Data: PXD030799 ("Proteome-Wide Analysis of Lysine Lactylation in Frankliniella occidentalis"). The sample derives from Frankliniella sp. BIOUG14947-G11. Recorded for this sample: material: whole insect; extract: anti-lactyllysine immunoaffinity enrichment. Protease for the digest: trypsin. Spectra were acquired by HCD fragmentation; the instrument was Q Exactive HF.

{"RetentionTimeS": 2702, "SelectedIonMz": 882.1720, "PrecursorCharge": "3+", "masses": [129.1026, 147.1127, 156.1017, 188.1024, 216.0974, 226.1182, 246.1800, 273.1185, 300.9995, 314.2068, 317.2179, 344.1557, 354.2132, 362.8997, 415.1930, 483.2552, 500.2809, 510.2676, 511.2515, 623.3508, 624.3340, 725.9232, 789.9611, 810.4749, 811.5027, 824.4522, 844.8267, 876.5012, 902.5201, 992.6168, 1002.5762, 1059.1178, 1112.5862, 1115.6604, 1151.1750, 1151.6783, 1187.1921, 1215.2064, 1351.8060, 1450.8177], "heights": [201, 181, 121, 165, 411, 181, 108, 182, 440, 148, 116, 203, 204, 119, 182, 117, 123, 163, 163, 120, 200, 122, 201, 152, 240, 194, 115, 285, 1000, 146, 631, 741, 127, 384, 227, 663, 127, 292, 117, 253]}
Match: NTGAALLK(+72.02)PQKPLKDDAPAVNLAVK (prob. 0.90)
Calculated monoisotopic mass: 2643.4960 Da
Matched intensity: 78%
Bonds covered: 14 of 24
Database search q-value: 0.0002
Order taken from the database: N1-T2, P9-Q10, P12-K14, D15-A17, P18-L22
Ion assignments: 129.1026 = y1-H2O+ | 147.1127 = y1+ | 188.1024 = a2+ | 216.0974 = b2+ | 226.1182 = int PQ | 246.1800 = y2+ | 273.1185 = b3+ | 314.2068 = int LK(+72.02) | 317.2179 = y3+ | 344.1557 = b4+ | 354.2132 = int PQK | 415.1930 = b5+ | 510.2676 = b6-H2O+ | 511.2515 = b6-NH3+ | 623.3508 = b7-H2O+ | 624.3340 = b7-NH3+ | 789.9611 = y15++ | 810.4749 = y23+++ | 811.5027 = y8+ | 824.4522 = b8-NH3+ | 876.5012 = prec-NH3+++ | 902.5201 = y17++ | 1002.5762 = y18++ | 1059.1178 = y19++ | 1112.5862 = y11+ | 1115.6604 = y20++ | 1151.1750 = y21++ | 1215.2064 = y23++ | 1450.8177 = y14+